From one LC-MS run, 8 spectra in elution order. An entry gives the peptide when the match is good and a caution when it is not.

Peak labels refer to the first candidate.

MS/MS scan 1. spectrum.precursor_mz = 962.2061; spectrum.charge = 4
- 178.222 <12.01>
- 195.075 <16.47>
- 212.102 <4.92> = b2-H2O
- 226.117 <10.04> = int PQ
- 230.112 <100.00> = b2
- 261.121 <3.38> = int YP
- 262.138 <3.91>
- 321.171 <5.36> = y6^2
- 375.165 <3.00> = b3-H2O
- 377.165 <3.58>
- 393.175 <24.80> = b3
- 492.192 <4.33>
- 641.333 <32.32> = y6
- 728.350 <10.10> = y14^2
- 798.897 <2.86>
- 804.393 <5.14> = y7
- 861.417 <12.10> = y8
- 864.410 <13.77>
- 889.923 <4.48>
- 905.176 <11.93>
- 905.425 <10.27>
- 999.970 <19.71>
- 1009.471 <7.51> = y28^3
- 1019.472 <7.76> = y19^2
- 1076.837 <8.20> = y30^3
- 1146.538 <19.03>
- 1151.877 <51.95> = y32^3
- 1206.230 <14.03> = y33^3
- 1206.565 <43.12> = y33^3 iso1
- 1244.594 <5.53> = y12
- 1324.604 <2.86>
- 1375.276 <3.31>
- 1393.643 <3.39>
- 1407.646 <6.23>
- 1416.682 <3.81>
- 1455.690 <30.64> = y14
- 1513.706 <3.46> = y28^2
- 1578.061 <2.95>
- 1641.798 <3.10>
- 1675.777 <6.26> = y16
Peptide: TQYPQTTGTQQRYPSAPQHGYPNGPQTGYPSGPQR
Assignment confidence: very likely
Measured neutral mass: 3844.795 Da

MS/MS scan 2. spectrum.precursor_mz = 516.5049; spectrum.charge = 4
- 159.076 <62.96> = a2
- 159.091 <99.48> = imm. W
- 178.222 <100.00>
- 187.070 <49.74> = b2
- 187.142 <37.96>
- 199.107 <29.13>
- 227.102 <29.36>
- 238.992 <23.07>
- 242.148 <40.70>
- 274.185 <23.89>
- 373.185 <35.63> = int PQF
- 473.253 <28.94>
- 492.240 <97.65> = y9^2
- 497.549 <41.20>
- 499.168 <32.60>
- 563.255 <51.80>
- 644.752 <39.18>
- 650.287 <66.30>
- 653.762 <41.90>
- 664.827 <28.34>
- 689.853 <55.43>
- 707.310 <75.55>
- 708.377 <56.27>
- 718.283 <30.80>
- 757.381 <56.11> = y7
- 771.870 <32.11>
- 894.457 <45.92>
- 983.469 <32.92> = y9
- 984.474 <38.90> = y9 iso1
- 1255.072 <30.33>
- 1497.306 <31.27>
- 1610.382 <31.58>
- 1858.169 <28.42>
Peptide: GEVVHPQFWPESLDHTGK
Assignment confidence: toss-up
Measured neutral mass: 2061.990 Da

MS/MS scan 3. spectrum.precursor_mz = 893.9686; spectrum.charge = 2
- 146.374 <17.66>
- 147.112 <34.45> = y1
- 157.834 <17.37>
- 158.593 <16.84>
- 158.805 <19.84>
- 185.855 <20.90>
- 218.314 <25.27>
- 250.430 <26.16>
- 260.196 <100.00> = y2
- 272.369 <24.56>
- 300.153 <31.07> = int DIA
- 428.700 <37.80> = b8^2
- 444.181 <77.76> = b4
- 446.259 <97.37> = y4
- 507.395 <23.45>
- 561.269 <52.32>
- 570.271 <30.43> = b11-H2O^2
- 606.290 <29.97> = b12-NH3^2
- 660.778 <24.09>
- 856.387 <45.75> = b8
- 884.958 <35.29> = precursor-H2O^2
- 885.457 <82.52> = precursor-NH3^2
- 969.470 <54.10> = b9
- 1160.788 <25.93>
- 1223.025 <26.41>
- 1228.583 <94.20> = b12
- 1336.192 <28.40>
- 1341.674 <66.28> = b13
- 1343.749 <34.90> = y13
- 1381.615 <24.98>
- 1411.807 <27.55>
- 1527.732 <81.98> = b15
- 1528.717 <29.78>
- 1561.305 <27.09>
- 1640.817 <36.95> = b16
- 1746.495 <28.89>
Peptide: RGDDIANNLTSAIGELK
Assignment confidence: very likely
Measured neutral mass: 1785.923 Da

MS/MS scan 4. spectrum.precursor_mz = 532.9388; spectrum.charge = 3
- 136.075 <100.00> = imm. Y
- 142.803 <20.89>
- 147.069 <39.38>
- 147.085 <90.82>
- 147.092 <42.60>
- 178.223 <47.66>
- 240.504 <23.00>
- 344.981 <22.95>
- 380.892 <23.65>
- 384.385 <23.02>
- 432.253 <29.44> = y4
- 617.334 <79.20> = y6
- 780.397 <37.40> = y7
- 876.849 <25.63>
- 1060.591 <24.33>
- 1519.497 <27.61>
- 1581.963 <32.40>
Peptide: QAEFDILYGQGISR
Assignment confidence: toss-up
Measured neutral mass: 1595.795 Da

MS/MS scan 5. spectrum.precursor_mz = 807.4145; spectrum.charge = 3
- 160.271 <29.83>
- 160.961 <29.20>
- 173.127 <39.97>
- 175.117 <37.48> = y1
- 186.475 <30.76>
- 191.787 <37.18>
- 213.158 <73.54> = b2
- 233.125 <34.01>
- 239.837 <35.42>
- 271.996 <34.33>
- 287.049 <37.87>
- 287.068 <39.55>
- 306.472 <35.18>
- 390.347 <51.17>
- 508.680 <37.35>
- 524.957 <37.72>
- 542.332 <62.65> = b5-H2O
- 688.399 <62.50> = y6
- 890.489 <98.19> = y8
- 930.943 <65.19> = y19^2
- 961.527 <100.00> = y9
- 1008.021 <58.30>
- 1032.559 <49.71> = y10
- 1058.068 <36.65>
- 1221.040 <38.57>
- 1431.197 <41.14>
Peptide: VLVTFPGEGDASSQAATTTIEAVR
Assignment confidence: very likely
Measured neutral mass: 2419.222 Da

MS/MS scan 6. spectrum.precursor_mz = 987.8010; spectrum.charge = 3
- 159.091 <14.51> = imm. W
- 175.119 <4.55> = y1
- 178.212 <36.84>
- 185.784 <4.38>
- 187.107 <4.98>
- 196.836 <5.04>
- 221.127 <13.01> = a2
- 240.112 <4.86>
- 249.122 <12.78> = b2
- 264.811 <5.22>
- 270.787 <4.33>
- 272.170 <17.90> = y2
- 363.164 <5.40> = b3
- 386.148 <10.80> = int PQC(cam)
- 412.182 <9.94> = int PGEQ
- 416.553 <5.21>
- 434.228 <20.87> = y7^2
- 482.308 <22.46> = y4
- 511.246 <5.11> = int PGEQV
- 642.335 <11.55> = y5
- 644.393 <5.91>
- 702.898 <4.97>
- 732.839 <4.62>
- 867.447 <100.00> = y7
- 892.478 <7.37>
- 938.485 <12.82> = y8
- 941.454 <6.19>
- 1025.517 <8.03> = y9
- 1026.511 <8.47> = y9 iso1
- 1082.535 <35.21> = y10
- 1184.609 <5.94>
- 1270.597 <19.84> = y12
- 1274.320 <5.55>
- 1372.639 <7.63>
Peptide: TFNPGEQVTTEVTWTGMGSAPQC(cam)PLPR
Assignment confidence: very likely
Measured neutral mass: 2960.381 Da

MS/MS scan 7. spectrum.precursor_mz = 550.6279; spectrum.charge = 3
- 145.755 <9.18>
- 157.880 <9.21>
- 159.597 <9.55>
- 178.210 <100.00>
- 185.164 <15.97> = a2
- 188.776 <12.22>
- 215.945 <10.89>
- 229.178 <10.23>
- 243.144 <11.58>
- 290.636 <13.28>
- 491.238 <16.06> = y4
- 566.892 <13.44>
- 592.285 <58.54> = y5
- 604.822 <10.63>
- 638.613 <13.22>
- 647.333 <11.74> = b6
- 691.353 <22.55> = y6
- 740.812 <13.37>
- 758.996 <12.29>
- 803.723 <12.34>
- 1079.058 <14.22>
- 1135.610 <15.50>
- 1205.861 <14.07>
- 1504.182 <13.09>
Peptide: VIADTFAQLVTGQMR
Assignment confidence: very likely
Measured neutral mass: 1648.862 Da

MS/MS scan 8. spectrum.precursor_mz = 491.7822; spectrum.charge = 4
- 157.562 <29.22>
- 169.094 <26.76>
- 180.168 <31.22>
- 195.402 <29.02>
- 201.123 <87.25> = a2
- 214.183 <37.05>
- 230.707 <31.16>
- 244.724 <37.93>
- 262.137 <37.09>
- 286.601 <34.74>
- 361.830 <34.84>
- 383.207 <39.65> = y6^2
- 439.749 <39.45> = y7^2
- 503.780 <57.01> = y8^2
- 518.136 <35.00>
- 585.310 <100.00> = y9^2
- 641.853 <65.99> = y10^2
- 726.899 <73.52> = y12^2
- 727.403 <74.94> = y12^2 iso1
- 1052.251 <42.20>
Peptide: DLGILGLLYQLPEHARR
Assignment confidence: very likely
Measured neutral mass: 1963.100 Da

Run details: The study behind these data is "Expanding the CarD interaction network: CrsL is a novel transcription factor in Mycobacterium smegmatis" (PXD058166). The sample is from Mycolicibacterium smegmatis. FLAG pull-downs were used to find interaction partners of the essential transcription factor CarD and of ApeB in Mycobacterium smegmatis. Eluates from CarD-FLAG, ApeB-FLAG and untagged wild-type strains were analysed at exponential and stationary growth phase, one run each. Conditions of this sample: material: cells; genotype: CarD-FLAG; treatment: anhydrotetracycline induction; dose: 1 ng/mL anhydrotetracycline; time: stationary phase (24 h); medium: Middlebrook 7H9 with 0.2% glycerol and 0.05% Tween 80; extract: anti-FLAG immunoprecipitation eluate. The proteins were cleaved with trypsin. The spectra come from Orbitrap Fusion Lumos, and fragmentation was by HCD.